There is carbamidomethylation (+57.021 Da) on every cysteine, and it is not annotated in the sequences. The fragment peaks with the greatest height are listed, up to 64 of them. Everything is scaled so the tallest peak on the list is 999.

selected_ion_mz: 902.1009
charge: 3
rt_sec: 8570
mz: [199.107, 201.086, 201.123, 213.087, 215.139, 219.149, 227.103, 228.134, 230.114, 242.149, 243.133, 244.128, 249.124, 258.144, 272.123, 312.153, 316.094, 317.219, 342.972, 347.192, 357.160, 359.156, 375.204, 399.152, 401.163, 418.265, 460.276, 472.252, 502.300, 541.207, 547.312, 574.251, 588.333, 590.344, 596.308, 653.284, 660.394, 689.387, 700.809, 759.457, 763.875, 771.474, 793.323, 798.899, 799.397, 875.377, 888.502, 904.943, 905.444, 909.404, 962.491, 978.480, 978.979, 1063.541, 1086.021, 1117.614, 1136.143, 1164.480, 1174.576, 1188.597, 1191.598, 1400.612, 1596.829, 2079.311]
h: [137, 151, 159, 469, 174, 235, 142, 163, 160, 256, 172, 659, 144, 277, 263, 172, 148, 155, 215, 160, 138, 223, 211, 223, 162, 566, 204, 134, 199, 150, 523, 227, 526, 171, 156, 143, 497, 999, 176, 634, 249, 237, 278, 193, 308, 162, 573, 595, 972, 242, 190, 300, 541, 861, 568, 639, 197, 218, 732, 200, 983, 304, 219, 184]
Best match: VFQQENYTENFIQCTLTGALAEK [0.90]
Theoretical neutral mass: 2703.2850 Da
Bond coverage: 9 of 22
Organism: Mytilus edulis
Order not fixed by the main ion series: V1-Q3, Q4-Y7, T8-F11, C14-L16, G18-A19, A21-K23
Labelled peaks:
y3 +AEK	347.192
y4 +L	460.276
y6 +GA	588.333
y7 +T	689.387
y10 +CTL	1063.541
y11 +Q	1191.598
y11²⁺	596.308
b3 +VFQ	375.204
b7	909.404
b11	1400.612
y2-H2O	258.144
y11-NH3	1174.576
a2	219.149
internal TGA	230.114
internal GAL	242.149

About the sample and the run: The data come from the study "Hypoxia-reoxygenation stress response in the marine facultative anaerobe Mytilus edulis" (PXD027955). The sample was prepared from Mytilus edulis. The study tests how isolated mitochondria of the blue mussel respond to acute hypoxia-reoxygenation stress (10 min anoxia then 15 min reoxygenation) compared with normoxic controls. Enriched mitochondrial phosphoproteins were analysed by label-free LC-MS/MS in five biological replicates per condition. Sample conditions: material: digestive gland mitochondria; extract: phosphoprotein enrichment; treatment: hypoxia-reoxygenation (10 min anoxia, 15 min reoxygenation). Peptides were generated by digestion with trypsin. For these measurements the instrument was Q Exactive.